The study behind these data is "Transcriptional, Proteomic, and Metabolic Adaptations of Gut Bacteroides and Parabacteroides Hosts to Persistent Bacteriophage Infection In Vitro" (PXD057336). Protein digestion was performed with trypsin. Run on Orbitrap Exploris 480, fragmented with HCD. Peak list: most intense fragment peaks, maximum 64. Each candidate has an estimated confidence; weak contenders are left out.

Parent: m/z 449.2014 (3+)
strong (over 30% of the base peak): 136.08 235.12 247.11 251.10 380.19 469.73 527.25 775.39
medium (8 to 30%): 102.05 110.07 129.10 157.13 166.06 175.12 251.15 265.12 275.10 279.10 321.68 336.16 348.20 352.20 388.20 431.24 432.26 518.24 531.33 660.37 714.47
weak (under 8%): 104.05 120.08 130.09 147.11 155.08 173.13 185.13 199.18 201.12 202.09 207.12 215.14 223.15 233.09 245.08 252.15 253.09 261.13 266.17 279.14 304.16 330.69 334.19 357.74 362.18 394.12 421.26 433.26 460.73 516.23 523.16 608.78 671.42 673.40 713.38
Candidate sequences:
  EYDYDEVKER (0.99)
Modified residues: none
Monoisotopic mass: 1344.5834 Da
Bonds covered: 9 of 9
Neutral mass: 1344.582 Da
Order taken from the database: none
What each peak is: 102.05 (a1), 136.08 (imm Y), 175.12 (y1), 265.12 (a2), 266.17 (y4^2), 275.10 (b2-H2O), 304.16 (y2), 321.68 (y5-H2O^2), 330.69 (y5^2), 388.20 (y6^2), 394.12 (int. DYD), 432.26 (y3), 460.73 (y7-H2O^2), 469.73 (y7^2), 518.24 (y8-H2O^2), 523.16 (int. DYDE), 527.25 (y8^2), 531.33 (y4), 608.78 (y9^2), 660.37 (y5), 775.39 (y6)